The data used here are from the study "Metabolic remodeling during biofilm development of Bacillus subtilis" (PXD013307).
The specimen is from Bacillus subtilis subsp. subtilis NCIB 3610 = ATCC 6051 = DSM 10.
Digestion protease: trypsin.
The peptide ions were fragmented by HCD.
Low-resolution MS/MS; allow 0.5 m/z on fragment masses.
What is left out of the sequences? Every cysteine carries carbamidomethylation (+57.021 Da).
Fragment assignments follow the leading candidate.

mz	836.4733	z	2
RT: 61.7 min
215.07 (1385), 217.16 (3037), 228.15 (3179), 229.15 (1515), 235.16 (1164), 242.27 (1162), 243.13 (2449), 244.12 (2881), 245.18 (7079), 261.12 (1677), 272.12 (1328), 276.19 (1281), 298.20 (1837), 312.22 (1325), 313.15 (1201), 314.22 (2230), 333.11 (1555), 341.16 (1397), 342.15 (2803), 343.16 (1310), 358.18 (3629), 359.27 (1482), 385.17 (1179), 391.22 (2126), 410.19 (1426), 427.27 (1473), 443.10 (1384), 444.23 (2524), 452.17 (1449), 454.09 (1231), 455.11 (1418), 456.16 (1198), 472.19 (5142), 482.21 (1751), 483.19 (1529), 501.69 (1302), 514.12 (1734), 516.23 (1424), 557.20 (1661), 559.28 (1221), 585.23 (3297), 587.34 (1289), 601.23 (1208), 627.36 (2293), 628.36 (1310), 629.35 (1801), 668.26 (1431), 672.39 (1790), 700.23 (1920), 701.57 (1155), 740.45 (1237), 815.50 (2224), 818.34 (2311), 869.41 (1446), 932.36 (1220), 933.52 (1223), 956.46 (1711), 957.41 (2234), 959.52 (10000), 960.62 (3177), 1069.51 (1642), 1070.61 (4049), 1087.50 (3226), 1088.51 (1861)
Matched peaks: 217.16 -> a_2 | 243.13 -> y_2-NH3 | 245.18 -> b_2 | 358.18 -> b_3 | 427.27 -> y_4-NH3 | 444.23 -> y_4 | 454.09 -> b_4-H2O | 455.11 -> b_4-NH3 | 472.19 -> b_4 | 557.20 -> a_5 | 585.23 -> b_5 | 628.36 -> y_6 | 956.46 -> b_8-NH3 | 959.52 -> y_9 | 960.62 -> y_9 M+1 | 1070.61 -> y_10-NH3 | 1087.50 -> y_10 | 1088.51 -> y_10 M+1
Likeliest peptide: DELNIQPYAALLALK, confident
Formula: C77H126N18O23
Precursor mass error: +4.6 ppm
Cleavages seen: 7 of 14
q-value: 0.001
Protein: Probable xanthine dehydrogenase subunit D (pucD, O32144)
Organism: Bacillus subtilis
Precursor neutral mass: 1670.932 Da
Order not fixed by the main ion series: D1-E2, P7-A9, A10-L11, L12-K15